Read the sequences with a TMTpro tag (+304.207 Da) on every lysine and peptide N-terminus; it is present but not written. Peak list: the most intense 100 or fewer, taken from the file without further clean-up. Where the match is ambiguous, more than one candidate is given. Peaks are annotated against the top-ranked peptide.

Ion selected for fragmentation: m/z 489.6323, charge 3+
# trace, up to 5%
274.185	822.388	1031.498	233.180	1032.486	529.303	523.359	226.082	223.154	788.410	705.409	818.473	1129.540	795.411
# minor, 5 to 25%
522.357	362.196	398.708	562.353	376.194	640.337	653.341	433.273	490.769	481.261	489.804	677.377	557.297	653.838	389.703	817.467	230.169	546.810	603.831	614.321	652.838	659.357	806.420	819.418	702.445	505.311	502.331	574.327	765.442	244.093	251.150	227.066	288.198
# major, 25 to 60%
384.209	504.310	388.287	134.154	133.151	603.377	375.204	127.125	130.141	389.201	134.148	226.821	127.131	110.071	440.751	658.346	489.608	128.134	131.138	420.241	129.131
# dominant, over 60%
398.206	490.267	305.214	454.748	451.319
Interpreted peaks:
y(1) +K	451.319
y(2) +A	522.357
y(4) +DQ	765.442
b(1) +Q	433.273
b(2) +A	504.310
b(3) +V	603.377
b(4) +V	702.445
b(5) +D	817.467
whole tag	305.214
reporter ion	127.125
reporter ion	127.131
reporter ion	128.134
reporter ion	129.131
reporter ion	130.141
reporter ion	131.138
reporter ion	133.151
reporter ion	134.148
reporter ion	134.154
b(2) isotope	505.311
y(2) isotope	523.359
b(5) isotope	818.473
What it could be:
#1 QAVVDQAK: firm
Formula: C52[13C]14H113N13[15N]4O19
Calculated mass: 1465.8750 Da
Mass error: +0.1 ppm
Share of listed intensity explained: 39%
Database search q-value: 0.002
Residues the ladder does not order: none

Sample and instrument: The digesting enzyme was trypsin. MS/MS acquired on Orbitrap Fusion Lumos.